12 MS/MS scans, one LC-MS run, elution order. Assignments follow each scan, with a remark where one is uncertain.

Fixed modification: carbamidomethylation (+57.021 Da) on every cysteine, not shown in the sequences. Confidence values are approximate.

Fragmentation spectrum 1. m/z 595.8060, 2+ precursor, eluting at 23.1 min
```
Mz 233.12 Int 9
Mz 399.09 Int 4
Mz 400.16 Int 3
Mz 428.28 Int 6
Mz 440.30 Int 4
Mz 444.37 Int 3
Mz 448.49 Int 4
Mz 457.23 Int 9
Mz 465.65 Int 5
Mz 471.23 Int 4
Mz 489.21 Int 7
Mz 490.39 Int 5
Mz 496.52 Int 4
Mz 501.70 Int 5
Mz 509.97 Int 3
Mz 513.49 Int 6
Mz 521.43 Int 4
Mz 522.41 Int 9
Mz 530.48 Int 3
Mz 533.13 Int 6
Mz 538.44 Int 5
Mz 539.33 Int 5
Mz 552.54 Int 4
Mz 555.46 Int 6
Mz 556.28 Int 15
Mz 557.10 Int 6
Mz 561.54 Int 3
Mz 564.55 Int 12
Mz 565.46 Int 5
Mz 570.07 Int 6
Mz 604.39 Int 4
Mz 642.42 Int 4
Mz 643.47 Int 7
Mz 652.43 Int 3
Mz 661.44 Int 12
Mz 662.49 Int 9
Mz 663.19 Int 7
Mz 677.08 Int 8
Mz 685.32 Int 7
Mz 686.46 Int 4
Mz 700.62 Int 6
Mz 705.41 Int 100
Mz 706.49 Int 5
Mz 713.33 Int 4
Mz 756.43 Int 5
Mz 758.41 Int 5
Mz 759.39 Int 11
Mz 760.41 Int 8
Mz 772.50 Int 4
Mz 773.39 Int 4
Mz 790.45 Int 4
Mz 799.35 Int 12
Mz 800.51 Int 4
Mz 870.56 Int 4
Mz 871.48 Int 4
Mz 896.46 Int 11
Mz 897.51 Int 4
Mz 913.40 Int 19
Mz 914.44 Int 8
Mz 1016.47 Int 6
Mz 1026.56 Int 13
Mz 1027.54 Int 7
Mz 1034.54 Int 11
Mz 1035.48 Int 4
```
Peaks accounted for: no assignments
ID: none found

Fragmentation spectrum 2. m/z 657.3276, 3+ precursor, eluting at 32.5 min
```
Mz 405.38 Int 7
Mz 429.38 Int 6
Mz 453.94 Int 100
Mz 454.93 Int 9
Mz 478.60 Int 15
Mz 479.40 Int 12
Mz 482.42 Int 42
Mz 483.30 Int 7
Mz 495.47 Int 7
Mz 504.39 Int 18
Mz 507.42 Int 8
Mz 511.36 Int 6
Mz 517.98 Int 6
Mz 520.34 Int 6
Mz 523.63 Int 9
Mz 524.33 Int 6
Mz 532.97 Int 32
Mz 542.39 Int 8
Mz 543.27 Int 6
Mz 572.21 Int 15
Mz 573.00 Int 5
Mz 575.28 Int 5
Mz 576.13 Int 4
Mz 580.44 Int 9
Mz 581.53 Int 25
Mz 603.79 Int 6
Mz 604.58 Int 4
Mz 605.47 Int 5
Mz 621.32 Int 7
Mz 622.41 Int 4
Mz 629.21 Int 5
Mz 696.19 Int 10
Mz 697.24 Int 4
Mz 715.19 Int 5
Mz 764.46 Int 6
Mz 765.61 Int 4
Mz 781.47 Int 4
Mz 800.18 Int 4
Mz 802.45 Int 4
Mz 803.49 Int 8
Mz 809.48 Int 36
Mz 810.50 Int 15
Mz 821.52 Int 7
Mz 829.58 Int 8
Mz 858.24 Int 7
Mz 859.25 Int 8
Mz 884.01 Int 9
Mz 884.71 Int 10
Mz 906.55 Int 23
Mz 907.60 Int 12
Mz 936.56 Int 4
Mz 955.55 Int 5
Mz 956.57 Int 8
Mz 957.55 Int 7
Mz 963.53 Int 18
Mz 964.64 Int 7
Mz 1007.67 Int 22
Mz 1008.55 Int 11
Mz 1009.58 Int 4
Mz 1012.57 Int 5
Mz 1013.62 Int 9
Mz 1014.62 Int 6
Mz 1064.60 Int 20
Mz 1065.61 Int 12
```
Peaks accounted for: no assignments
ID: no confident match

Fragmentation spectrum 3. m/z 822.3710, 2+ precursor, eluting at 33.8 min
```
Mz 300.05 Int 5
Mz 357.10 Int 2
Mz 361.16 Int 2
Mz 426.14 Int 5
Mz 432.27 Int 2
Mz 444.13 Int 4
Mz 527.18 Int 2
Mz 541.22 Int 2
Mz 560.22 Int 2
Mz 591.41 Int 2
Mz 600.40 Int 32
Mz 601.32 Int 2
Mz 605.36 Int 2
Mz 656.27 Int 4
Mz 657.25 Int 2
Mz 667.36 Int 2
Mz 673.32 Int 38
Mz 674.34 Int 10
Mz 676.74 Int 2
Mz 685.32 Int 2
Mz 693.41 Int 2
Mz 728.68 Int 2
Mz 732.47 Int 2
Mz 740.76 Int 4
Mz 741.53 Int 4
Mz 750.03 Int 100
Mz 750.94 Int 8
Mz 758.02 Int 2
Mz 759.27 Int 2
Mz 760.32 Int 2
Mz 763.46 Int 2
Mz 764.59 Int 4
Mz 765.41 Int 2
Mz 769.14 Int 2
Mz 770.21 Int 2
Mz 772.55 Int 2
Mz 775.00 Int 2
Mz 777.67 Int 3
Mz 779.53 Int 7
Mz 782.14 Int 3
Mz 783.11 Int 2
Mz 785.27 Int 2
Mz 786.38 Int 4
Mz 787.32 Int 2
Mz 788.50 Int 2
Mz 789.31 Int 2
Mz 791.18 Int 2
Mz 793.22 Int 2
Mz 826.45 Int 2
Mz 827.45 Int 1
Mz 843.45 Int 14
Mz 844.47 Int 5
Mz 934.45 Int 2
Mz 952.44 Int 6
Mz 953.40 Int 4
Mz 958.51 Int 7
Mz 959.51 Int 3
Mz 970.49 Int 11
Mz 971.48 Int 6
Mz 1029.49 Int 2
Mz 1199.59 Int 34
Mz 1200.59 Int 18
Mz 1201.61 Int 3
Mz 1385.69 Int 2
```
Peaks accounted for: no assignments
ID: none found

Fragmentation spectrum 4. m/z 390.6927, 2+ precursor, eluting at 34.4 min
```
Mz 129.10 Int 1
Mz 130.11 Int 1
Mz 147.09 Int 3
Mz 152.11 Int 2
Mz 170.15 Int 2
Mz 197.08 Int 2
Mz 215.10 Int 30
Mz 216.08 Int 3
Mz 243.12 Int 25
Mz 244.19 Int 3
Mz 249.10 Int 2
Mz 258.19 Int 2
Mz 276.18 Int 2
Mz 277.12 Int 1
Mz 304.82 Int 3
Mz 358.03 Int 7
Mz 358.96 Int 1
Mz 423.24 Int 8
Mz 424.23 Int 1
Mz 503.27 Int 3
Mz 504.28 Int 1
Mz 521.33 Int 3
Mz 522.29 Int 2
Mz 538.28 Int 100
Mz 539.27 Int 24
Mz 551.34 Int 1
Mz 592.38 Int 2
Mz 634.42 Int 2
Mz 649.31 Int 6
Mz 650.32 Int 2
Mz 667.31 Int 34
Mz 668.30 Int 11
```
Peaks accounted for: no assignments
ID: unknown

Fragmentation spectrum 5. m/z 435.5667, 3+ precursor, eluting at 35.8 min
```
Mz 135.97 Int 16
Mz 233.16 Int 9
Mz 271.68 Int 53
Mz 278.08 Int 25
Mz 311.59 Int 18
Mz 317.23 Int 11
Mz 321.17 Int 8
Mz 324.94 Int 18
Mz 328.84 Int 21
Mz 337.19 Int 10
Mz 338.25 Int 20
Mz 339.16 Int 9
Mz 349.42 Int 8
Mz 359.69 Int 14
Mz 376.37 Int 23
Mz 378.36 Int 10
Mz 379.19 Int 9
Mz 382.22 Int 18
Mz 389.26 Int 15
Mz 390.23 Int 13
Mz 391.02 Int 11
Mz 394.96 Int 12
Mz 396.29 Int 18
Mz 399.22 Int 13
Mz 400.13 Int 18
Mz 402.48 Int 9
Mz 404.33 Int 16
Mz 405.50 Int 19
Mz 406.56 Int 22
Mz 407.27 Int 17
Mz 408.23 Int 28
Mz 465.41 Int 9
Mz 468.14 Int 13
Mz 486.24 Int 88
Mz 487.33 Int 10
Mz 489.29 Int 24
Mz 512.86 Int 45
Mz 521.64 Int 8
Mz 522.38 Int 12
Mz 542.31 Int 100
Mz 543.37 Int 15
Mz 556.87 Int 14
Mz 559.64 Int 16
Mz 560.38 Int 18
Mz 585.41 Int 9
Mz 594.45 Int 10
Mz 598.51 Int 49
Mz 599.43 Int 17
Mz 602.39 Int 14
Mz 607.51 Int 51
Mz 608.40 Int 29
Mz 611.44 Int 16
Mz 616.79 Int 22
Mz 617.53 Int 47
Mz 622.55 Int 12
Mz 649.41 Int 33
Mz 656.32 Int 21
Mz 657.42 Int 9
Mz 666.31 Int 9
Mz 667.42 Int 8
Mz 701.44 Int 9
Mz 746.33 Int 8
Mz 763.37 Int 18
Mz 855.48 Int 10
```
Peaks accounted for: 317.23 y3 +VAK, 542.31 y5 +PQ, 271.68 y5^2, 656.32 y6 +N, 328.84 y6^2, 486.24 b4, 649.41 b5 +Y, 763.37 b6 +N, 382.22 b6^2, 746.33 b6-17, 135.97 Y immonium, 487.33 b4 iso1, 543.37 y5 iso1, 657.42 y6 iso1
ID: KDEIYNPQVAK, 55%

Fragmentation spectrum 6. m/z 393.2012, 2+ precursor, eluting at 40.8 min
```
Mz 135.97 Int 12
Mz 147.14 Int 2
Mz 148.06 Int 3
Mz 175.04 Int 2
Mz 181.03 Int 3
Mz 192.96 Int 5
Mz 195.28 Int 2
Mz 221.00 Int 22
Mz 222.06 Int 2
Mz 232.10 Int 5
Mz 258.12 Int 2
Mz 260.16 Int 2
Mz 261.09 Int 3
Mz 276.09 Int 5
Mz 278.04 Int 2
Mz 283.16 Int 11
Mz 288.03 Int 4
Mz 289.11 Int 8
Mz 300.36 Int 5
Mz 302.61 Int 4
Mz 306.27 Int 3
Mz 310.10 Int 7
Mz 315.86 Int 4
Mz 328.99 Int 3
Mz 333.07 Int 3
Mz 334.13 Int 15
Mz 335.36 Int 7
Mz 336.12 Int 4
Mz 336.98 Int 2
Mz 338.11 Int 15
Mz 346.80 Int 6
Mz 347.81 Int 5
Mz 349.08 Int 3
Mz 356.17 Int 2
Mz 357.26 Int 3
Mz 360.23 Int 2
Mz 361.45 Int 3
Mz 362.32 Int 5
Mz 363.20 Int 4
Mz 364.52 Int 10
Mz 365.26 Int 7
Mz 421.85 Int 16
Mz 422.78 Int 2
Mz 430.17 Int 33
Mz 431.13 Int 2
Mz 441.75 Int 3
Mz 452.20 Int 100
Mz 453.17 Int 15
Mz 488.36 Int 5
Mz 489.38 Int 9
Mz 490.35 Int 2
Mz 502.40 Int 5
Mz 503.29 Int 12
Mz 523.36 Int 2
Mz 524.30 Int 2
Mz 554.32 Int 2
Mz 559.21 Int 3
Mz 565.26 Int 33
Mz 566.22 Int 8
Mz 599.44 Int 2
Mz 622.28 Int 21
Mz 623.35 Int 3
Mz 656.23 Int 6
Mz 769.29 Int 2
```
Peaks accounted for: 175.04 y1 +R, 232.10 y2 +G, 452.20 y4 +GY, 565.26 y5 +I, 283.16 y5^2, 622.28 y6 +G, 221.00 b2 +YG, 334.13 b3 +I, 453.17 y4 iso1, 566.22 y5 iso1, 623.35 y6 iso1
ID: YGIGYGR, 80%

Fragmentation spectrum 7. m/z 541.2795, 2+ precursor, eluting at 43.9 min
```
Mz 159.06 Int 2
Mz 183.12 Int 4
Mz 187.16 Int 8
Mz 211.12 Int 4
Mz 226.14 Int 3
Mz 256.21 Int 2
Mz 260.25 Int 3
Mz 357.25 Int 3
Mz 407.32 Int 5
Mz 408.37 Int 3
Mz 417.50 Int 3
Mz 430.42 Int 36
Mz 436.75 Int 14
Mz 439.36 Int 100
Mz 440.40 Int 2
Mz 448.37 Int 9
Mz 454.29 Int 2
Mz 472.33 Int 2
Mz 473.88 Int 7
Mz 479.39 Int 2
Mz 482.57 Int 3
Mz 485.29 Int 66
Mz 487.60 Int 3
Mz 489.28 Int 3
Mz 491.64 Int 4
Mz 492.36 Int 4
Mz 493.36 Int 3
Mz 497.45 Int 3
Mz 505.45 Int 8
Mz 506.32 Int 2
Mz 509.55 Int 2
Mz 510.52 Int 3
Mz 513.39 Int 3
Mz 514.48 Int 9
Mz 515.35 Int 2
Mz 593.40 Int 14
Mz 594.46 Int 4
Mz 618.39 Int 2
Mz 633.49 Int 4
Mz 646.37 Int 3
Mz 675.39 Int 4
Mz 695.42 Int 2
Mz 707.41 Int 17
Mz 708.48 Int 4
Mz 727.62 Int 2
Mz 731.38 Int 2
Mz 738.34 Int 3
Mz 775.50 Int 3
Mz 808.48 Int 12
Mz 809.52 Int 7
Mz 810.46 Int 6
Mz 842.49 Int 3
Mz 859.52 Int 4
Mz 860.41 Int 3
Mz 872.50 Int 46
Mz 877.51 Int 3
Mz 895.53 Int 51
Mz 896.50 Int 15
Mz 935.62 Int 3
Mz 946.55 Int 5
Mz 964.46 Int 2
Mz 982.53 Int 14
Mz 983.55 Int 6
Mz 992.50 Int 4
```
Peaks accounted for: no assignments
ID: unknown

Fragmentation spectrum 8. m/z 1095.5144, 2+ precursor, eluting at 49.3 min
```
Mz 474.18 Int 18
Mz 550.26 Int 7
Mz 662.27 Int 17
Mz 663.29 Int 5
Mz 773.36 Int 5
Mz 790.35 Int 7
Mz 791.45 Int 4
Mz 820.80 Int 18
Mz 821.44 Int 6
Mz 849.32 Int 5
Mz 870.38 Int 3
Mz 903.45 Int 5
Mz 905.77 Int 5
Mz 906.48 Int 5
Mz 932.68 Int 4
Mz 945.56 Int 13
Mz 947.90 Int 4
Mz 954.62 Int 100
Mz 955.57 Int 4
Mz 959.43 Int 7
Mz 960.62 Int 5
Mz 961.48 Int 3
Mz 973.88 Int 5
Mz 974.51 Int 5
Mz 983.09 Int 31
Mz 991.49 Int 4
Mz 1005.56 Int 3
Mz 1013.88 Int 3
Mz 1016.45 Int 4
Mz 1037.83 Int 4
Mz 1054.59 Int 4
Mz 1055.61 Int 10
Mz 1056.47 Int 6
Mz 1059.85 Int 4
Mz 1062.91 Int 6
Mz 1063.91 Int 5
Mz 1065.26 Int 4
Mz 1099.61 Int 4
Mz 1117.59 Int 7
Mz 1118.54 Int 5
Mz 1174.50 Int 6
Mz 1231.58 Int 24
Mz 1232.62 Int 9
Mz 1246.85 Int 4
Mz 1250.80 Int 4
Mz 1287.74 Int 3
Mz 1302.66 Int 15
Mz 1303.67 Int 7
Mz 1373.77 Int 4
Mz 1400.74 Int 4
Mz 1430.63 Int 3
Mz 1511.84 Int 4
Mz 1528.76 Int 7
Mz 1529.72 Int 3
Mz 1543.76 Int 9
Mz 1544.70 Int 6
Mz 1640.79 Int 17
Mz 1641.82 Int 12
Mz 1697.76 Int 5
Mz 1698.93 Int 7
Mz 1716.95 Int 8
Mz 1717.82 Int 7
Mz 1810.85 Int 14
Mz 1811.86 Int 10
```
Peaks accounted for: no assignments
ID: unidentified

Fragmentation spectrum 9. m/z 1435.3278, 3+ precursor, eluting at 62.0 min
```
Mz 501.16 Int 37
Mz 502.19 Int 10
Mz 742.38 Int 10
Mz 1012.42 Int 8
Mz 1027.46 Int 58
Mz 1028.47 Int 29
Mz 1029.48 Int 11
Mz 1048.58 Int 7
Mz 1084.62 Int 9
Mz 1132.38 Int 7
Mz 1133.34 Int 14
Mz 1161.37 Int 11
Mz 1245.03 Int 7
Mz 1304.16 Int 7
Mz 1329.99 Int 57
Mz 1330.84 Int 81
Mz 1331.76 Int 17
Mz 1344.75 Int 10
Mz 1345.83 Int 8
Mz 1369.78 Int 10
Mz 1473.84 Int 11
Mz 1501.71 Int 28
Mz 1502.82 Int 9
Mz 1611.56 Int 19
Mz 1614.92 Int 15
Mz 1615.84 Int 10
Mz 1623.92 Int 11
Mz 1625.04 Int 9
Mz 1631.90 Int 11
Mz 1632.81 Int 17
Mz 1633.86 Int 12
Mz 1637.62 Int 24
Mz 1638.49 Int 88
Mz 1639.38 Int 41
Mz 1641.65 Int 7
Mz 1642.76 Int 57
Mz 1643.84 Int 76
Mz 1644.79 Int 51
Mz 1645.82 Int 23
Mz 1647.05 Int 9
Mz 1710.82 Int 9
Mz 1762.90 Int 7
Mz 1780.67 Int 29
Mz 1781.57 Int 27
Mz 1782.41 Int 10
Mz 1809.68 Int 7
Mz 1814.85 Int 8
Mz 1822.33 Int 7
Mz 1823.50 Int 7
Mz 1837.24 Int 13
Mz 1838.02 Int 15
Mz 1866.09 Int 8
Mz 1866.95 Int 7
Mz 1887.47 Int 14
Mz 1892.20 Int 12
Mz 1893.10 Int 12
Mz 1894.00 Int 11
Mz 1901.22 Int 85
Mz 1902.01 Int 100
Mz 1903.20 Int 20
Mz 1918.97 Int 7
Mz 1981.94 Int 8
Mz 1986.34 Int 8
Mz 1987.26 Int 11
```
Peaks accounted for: no assignments
ID: unassigned

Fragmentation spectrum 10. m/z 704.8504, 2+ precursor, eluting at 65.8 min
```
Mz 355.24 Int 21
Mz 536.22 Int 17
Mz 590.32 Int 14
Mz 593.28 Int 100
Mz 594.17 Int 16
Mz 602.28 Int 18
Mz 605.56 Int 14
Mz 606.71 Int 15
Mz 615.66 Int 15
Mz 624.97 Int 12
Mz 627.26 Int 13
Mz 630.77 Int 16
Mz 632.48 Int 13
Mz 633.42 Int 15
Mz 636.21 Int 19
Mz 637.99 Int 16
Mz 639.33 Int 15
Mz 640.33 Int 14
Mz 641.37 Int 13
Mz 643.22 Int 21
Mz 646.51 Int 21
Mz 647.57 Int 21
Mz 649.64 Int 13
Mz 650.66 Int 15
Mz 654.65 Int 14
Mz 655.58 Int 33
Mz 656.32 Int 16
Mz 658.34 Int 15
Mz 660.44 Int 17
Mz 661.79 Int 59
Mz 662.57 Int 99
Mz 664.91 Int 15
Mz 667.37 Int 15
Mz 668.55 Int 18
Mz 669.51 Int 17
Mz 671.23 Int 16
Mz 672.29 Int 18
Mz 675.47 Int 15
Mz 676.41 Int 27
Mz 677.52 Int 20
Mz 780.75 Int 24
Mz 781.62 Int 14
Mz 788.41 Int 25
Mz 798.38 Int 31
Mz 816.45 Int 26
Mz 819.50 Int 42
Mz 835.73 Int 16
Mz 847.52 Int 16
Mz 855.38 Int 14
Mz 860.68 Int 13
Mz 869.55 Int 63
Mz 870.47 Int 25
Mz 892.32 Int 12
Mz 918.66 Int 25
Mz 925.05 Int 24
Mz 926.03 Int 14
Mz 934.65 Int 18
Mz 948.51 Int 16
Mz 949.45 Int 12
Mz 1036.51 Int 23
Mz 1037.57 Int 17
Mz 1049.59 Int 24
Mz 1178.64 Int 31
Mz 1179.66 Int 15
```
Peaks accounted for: 536.22 y4, 593.28 y5 +G, 819.50 y7 +LL, 948.51 y8 +E, 1049.59 y9 +T, 1178.64 y10 +E, 590.32 b5, 816.45 b7 +LL, 1036.51 b9 +GY, 355.24 y3-18, 798.38 b7-18, 855.38 b8-18, 594.17 y5 iso1, 1037.57 b9 iso1, 1179.66 y10 iso1
ID: TEETELLGYEPK, 85%

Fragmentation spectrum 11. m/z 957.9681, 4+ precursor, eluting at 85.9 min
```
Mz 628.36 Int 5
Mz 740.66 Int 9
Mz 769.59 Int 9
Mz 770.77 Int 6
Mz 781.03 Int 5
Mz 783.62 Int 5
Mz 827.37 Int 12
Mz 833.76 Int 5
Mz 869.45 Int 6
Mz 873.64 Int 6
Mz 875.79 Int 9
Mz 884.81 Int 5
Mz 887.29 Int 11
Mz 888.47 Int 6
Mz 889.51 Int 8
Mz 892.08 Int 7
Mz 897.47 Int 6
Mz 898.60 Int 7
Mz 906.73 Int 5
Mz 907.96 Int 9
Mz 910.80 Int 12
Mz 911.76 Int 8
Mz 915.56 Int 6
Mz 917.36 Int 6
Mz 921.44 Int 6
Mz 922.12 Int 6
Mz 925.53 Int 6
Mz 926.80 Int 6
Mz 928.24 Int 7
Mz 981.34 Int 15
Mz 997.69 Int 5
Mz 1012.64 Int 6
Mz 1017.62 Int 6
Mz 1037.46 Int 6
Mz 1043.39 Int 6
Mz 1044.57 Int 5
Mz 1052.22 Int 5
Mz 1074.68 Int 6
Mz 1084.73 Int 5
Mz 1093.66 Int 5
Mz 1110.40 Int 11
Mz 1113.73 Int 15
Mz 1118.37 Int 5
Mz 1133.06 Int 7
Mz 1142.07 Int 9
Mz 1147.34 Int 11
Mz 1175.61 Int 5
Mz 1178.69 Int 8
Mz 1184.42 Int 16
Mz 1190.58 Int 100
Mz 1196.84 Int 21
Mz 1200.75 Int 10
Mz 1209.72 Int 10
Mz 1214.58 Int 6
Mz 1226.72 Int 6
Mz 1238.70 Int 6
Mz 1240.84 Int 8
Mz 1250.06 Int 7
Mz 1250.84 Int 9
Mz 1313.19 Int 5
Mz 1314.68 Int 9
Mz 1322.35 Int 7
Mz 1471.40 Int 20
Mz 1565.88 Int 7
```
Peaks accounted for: no assignments
ID: no confident match

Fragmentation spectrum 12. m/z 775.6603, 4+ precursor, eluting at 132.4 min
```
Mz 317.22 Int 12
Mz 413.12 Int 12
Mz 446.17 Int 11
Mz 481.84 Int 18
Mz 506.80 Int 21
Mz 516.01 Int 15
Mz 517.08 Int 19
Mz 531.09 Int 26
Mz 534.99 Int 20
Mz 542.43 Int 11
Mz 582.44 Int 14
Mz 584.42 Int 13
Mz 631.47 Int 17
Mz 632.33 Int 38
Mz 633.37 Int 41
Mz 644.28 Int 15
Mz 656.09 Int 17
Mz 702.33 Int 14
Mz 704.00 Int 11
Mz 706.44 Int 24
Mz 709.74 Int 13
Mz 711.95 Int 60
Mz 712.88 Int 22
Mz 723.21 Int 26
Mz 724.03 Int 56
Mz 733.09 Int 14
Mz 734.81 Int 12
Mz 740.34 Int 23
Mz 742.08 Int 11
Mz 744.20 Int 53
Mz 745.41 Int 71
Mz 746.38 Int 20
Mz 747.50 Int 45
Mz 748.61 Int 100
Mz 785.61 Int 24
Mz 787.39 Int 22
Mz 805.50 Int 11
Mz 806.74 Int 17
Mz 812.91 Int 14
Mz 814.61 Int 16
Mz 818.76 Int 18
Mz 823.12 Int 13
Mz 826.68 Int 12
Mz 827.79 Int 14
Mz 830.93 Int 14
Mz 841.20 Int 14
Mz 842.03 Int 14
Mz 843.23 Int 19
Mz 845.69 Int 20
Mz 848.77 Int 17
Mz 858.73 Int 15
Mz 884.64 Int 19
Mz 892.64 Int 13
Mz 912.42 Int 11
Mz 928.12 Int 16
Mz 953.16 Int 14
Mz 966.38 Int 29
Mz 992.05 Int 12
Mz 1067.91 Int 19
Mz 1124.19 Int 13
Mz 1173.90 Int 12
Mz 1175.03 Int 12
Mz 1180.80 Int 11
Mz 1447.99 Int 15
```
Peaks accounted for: no assignments
ID: no confident match

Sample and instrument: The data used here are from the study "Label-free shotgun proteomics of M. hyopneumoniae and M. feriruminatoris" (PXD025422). The study covers Mesomycoplasma hyopneumoniae 232 and Mycoplasma feriruminatoris. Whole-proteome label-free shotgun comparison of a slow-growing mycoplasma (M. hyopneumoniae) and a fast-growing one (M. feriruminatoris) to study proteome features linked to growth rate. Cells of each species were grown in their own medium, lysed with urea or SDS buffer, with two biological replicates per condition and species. Washed cell pellets lysed in urea or SDS (FASP) buffer, reduced, alkylated, digested with Lys-C then trypsin, C18 desalted; nanoLC C18 120 min gradient on LTQ-Orbitrap Velos Pro, positive DDA top-20 CID. Sample conditions: strain: 232; material: cells; medium: Hayflick medium without glucose with 0.5% sodium pyruvate; time: 48 h growth. Cleavage enzyme: trypsin. Instrument: LTQ Orbitrap Velos; fragmentation: CID. MS2 resolution: low (0.5 m/z tolerance).